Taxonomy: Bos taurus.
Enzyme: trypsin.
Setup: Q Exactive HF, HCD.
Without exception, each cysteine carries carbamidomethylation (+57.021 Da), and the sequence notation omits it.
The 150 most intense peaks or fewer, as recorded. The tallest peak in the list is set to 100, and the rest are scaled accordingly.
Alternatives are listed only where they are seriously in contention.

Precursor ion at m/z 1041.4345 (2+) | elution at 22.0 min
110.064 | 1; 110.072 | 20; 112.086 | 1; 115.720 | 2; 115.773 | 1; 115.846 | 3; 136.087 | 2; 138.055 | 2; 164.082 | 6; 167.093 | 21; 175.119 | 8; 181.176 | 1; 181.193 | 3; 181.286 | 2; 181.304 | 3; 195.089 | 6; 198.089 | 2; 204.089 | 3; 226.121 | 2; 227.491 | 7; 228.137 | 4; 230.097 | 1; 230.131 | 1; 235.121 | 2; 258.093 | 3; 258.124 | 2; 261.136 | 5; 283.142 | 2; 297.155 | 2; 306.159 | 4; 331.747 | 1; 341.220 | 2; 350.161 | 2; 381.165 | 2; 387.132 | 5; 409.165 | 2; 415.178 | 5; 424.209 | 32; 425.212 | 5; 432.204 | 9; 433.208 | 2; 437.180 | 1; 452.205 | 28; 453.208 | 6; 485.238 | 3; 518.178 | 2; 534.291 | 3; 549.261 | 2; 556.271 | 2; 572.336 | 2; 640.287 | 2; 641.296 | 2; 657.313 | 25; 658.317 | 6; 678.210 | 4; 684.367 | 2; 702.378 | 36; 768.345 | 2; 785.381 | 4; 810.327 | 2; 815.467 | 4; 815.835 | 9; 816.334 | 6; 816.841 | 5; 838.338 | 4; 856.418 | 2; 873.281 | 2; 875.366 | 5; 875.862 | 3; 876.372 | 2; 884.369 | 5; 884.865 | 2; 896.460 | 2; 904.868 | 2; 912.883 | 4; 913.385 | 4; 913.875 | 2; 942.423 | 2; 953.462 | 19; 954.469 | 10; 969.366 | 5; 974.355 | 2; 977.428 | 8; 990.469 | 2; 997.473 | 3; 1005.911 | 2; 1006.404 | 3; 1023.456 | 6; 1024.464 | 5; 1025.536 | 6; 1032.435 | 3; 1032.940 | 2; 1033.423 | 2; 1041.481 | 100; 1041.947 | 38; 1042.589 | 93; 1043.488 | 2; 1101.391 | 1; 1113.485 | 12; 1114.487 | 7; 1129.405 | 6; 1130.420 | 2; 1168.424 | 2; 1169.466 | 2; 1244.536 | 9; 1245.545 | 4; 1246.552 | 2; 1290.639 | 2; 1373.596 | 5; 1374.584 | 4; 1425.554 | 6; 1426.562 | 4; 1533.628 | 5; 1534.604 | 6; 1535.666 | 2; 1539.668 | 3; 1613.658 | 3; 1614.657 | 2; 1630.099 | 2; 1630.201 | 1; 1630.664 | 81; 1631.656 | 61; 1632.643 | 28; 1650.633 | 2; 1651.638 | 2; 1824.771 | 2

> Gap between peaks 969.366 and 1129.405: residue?
The gap amounts to 160.039; the matching residue is cysteine (C) with carbamidomethylation at residue mass 160.031.

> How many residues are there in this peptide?
The peptide is 17 residues long.

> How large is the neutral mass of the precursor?
Take the m/z, subtract 1.00728, multiply what remains by 2, and you get 2080.854 Da.

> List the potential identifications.
1. AWGHPCEMCPAQPQPCR: 99%

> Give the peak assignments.
immonium H (110.07), immonium R-NH3 (112.09), GH-CO internal (167.09), y1 (175.12), GH internal (195.09), QP internal (226.12), PC-CO internal (230.10), a2 (230.13), HP internal (235.12), PC internal (258.09), b2 (258.12), PAQ internal (297.16), WGH internal (381.17), PCE internal (387.13), y3-NH3 (415.18), a4 (424.21), AQPQ internal (425.21), y3 (432.20), y3 isotope (433.21), b4 (452.21), b4 isotope (453.21), PCEM internal (518.18), b5 (549.26), y5-NH3 (640.29), y5-NH3 isotope (641.30), y5 (657.31), y5 isotope (658.32), PCEMC internal (678.21), y6-NH3 (768.35), y6 (785.38), y13²⁺ (815.84), y13²⁺ isotope (816.33), y13²⁺ 2nd isotope (816.84), b7 (838.34), y7 (856.42), y14-H2O²⁺ (875.37), y14-H2O²⁺ isotope (875.86), y14²⁺ (884.37), y14²⁺ isotope (884.87), y15²⁺ (912.88), y15²⁺ isotope (913.39), y8 (953.46), y8 isotope (954.47), b8 (969.37), y16²⁺ (1005.91), y16²⁺ isotope (1006.40), precursor-H2O²⁺ (1032.44), precursor-H2O²⁺ isotope (1032.94), y9 (1113.49), y9 isotope (1114.49), b9 (1129.41), y10 (1244.54), y10 isotope (1245.55), y10 2nd isotope (1246.55), y11 (1373.60), b12 (1425.55), b12 isotope (1426.56), y12 (1533.63), y13-NH3 (1613.66), y13-NH3 isotope (1614.66), y13 (1630.66), y13 isotope (1631.66), b14 (1650.63), b14 isotope (1651.64), y15 (1824.77)

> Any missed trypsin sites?
None.

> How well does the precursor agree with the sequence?
The calculated value is m/z 1041.4317, and the resulting error is +2.7 ppm.

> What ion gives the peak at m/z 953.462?
The ion observed at m/z 953.462 is y8. It represents the last 8 residues (PAQPQPCR), charge 1+.

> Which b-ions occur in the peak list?
b2, b4, b5, b7, b8, b9, b12 and b14.